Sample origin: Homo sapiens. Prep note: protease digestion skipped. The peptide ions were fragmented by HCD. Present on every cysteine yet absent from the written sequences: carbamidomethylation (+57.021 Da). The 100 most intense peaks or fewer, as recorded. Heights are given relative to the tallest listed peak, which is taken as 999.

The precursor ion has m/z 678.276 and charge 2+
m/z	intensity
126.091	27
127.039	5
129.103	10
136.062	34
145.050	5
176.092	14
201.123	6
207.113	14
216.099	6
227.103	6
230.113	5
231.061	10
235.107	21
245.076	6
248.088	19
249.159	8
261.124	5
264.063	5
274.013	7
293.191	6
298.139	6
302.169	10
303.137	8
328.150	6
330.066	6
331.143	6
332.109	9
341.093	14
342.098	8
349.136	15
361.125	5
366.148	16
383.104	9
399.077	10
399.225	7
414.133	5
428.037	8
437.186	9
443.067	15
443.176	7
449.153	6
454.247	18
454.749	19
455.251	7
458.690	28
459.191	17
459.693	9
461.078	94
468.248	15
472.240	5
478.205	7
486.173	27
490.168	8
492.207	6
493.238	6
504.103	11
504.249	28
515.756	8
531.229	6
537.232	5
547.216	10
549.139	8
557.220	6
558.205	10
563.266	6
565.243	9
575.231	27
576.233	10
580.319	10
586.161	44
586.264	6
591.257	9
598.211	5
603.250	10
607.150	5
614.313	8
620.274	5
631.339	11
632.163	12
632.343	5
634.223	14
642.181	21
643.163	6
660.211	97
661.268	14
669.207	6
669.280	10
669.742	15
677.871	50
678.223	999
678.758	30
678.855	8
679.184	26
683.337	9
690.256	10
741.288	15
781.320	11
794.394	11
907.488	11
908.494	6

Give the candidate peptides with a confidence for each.
AYMAQTDPETND
Confidence: 99%

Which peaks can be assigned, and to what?
a2 207.113, y2-NH3 231.061, b2 235.107, y2 248.088, y3-NH3 332.109, y3 349.136, b3 366.148, b4 437.186, y5-H2O 557.220, y5-NH3 558.205, b5 565.243, y5 575.231, y5+i 576.233, y6 690.256, b7 781.320

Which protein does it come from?
Chromatin target of PRMT1 protein (CHTOP, Q9Y3Y2), residues 237 to 248.

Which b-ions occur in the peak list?
b2, b3, b4, b5 and b7.

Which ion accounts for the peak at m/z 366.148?
m/z 366.148 = b3; the first 3 residues (AYM), charge 1+.

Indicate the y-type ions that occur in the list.
y2, y3, y5 and y6.